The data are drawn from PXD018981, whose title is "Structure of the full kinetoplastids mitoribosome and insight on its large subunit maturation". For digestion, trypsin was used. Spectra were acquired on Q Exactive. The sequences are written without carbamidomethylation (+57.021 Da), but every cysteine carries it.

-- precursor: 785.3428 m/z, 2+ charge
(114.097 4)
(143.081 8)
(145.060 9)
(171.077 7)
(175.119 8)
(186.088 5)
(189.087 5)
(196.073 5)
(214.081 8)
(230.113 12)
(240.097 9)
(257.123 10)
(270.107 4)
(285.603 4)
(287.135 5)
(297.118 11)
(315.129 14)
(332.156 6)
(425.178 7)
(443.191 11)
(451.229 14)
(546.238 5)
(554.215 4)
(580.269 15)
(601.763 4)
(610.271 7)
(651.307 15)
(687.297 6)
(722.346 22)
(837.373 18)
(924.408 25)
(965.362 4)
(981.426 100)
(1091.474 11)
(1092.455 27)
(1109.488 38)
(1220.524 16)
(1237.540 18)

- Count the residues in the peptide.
  15 residues in total.

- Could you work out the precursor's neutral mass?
  Mass (neutral) 1568.671 Da, computed as (m/z − 1.00728) × 2.

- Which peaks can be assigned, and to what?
  175.12 y1, 451.23 y3, 580.27 y4, 651.31 y5, 722.35 y6, 837.37 y7, 924.41 y8, 981.43 y9, 1109.49 y10, 1237.54 y11, 145.06 b2, 287.14 y2-NH3, 1091.47 y10-H2O, 1092.46 y10-NH3, 546.24 y10-H2O^2, 1220.52 y11-NH3, 610.27 y11-H2O^2, 214.08 b3-H2O, 315.13 b4-H2O, 443.19 b5-H2O, 143.08 internal AA, 171.08 internal ST-H2O, 186.09 internal QG, 189.09 internal ST, 230.11 internal TQ, 257.12 internal QQ

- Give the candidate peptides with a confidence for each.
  {"GSSTQQGSDAAEFER": 0.99}